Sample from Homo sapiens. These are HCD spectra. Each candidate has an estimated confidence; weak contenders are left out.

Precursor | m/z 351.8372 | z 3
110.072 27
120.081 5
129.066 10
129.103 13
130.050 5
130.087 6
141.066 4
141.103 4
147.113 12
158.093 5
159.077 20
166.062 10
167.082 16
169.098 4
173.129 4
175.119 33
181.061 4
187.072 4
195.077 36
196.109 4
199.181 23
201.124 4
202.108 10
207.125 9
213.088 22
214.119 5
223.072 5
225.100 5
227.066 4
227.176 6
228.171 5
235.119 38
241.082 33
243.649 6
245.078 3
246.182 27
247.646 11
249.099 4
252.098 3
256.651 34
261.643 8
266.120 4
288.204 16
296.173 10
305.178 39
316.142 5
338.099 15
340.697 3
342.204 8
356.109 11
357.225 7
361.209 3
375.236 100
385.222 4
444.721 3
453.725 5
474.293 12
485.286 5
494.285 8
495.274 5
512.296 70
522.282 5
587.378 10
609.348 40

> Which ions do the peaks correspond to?
175.119: y(1)
288.204: y(2)
375.236: y(3)
512.296: y(4)
256.651: y(4)^2+
609.348: y(5)
305.178: y(5)^2+
340.697: y(6)^2+
158.093: y(1)-NH3
357.225: y(3)-H2O
494.285: y(4)-H2O
247.646: y(4)-H2O^2+
296.173: y(5)-H2O^2+
453.725: y(8)-H2O^2+
241.082: b(2)-H2O
356.109: b(3)-H2O
141.103: internal AP-CO
159.077: internal DA-CO
169.098: internal AP
173.129: internal SL-CO
187.072: internal DA
201.124: internal SL
207.125: internal PH-CO
225.100: internal HS
227.066: internal ED-H2O
235.119: internal PH
245.078: internal ED
110.072: immonium H

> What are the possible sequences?
EEDAPHSLR
Certainty: firm
Other contenders: none found

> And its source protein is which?
Interleukin-1 receptor-associated kinase-like 2 (IRAK2, O43187), residues 158 to 166.

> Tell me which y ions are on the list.
y1, y2, y3, y4, y5 and y6.